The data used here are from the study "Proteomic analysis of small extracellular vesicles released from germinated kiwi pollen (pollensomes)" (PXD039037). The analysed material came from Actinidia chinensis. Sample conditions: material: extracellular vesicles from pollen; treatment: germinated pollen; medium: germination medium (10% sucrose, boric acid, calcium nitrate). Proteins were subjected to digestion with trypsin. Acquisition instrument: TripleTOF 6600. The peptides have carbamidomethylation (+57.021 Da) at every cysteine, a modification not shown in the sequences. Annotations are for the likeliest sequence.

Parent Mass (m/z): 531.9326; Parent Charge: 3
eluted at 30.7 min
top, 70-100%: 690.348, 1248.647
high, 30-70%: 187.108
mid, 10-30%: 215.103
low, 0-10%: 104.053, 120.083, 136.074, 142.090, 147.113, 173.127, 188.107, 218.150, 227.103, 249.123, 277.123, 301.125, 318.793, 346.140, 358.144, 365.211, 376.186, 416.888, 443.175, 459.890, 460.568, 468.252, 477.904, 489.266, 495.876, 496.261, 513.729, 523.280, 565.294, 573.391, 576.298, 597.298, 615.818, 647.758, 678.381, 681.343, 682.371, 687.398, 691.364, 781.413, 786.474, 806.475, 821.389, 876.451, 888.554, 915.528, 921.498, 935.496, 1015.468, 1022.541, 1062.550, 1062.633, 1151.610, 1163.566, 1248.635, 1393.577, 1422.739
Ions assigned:
  147.113 y1 +K
  218.150 y2 +A
  365.211 y3 +F
  565.294 y5 +AE
  678.381 y6 +L
  806.475 y7 +K
  921.498 y8 +D
  1022.541 y9 +T
  1151.610 y10 +E
  576.298 y10(2+)
  1248.647 y11 +P
  416.888 y11(3+)
  690.348 y12(2+) +M
  460.568 y12(3+)
  215.103 b2 +DV
  346.140 b3 +M
  615.818 y11-H2O(2+)
  681.343 y12-H2O(2+)
  187.108 a2
  227.103 int(PE)
  358.144 int(MPE)
  443.175 int(PETD)
  104.053 imm(M)
  120.083 imm(F)
Top candidate: DVMPETDKLAEFAK (99%)
Mods: none; Calculated mass: 1592.7756 Da; Mass error: +0.2 ppm; Share of listed intensity explained: 82%; Backbone bonds with an ion: 11 of 13